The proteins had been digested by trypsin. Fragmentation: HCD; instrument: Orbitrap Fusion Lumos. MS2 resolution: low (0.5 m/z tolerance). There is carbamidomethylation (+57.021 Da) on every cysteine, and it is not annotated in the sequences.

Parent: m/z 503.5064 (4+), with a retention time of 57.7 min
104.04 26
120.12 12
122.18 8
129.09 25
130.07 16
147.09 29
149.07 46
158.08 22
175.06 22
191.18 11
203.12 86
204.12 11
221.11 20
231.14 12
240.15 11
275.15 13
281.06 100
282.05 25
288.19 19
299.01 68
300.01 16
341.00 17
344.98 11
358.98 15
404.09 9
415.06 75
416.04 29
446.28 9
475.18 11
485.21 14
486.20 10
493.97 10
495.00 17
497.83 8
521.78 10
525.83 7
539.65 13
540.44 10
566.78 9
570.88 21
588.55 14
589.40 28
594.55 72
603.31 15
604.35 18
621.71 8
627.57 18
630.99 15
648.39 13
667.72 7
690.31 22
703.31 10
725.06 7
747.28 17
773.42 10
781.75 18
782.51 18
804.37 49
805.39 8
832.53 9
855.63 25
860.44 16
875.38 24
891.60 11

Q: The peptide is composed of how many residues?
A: Peptide length = 17 residues.

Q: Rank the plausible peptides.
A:
1. MVAFNNHIDHEVTVEKK 99%

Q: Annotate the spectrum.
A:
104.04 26 imm. M
120.12 12 imm. F
122.18 8 ?
129.09 25 ?
130.07 16 ?
147.09 29 y1+
149.07 46 ?
158.08 22 ?
175.06 22 ?
191.18 11 ?
203.12 86 a2+
204.12 11 ?
221.11 20 ?
231.14 12 b2+
240.15 11 ?
275.15 13 y2+
281.06 100 ?
282.05 25 ?
288.19 19 ?
299.01 68 ?
300.01 16 ?
341.00 17 ?
344.98 11 ?
358.98 15 ?
404.09 9 y3+
415.06 75 ?
416.04 29 ?
446.28 9 ?
475.18 11 ?
485.21 14 y8++ or y4-H2O+
486.20 10 ?
493.97 10 ?
495.00 17 ?
497.83 8 ?
521.78 10 b9++ or y13+++
525.83 7 ?
539.65 13 ?
540.44 10 ?
566.78 9 ?
570.88 21 ?
588.55 14 ?
589.40 28 ?
594.55 72 y15+++
603.31 15 ?
604.35 18 y5+
621.71 8 ?
627.57 18 ?
630.99 15 ?
648.39 13 ?
667.72 7 y11++
690.31 22 ?
703.31 10 y6+
725.06 7 y12++
747.28 17 ?
773.42 10 ?
781.75 18 ?
782.51 18 ?
804.37 49 b14++
805.39 8 ?
832.53 9 y7+
855.63 25 y14++
860.44 16 ?
875.38 24 ?
891.60 11 ?

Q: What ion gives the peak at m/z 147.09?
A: At m/z 147.09: y1+, corresponding to the last residue (K), charge 1+.

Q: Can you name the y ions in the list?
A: y1, y2, y3, y5, y6, y7, y11, y12, y14 and y15.